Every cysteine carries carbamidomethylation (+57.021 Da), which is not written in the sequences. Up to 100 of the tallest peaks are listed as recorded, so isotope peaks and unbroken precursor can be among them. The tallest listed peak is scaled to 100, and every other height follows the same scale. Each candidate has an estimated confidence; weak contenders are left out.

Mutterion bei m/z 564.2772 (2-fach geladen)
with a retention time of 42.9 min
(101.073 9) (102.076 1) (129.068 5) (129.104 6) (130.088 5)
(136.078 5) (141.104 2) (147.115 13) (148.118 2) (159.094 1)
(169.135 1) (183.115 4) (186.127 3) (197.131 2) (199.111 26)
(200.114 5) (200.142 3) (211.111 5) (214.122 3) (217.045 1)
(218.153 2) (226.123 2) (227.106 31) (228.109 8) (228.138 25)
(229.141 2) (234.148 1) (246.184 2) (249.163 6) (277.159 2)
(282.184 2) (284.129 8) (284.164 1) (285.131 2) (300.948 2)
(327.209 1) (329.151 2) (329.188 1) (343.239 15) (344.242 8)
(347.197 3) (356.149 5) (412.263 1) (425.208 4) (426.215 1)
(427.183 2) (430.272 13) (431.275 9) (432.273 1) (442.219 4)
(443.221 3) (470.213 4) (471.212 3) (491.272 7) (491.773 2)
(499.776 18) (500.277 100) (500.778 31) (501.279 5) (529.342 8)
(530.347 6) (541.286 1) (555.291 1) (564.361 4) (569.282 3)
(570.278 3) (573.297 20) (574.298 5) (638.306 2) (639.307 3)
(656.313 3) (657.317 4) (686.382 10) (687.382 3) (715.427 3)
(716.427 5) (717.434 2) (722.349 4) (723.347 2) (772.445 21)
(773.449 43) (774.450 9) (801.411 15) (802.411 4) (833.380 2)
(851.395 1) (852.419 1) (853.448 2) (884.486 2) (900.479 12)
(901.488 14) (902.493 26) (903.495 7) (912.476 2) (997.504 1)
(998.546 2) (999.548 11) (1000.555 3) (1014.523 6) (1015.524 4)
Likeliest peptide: LYEPFEDSK
Certainty: 90%
Intensity explained: 7%
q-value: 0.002
Taxon: Brochothrix thermosphacta
Observed mass: 1126.540 Da
Order taken from the database: L1-Y2, P4-D7
Fragment annotation: y1 (147.115) | a2 (249.163) | y1-H2O (129.104) | y1-NH3 (130.088) | imm. Y (136.078) | y6 (722.349) | b2 (277.159) | y7-H2O (833.380) | y1 isotope (148.118) | y6 isotope (723.347) | y2 (234.148) | y7 (851.395)
Apparently also in the isolation window: GAPEGWVSPVK, 2+, precursor 563.81. Ions: b2 (129.068) | b3 (226.123) | y2 (246.184) | y3 (343.239) | y4 (430.272) | y5 (529.342) | y6 (715.427) | y7 (772.445) | y8 (901.488) | y9 (998.546)

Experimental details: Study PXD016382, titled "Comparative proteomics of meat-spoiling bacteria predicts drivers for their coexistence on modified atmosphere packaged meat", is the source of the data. The peptides come from proteins digested with trypsin. MS/MS on Q Exactive HF-X, fragmentation by HCD.